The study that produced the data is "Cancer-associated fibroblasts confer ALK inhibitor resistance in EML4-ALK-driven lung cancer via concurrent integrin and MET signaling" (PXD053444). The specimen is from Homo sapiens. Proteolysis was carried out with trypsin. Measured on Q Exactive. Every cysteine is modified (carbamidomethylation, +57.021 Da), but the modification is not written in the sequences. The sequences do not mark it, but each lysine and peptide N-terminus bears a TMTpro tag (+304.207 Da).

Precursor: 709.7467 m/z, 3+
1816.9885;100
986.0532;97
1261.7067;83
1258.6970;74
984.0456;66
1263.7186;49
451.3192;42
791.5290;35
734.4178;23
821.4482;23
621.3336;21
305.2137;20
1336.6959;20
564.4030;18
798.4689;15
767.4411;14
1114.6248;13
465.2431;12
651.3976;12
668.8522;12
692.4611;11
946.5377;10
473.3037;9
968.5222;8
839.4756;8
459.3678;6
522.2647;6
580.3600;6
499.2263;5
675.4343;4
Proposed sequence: CGVISPRFDVQLK
Confidence in the match: 99%
Mods: only the fixed ones | Explained intensity: 30% | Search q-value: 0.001 | Source protein: Small ribosomal subunit protein uS8 (RPS15A, P62244) | Protein positions: 72-84 | Species: Homo sapiens | Precursor neutral mass: 2126.218 Da | Order not shown by the fragments: P6-D9
Ion assignments: y1 at 451.32; y2 at 564.40; y3 at 692.46; y4 at 791.53; b1 at 465.24; b2 at 522.26; b3 at 621.33; b4 at 734.42; b5 at 821.45; b9 at 1336.70; b9++ at 668.85; y3-NH3 at 675.43; whole tag at 305.21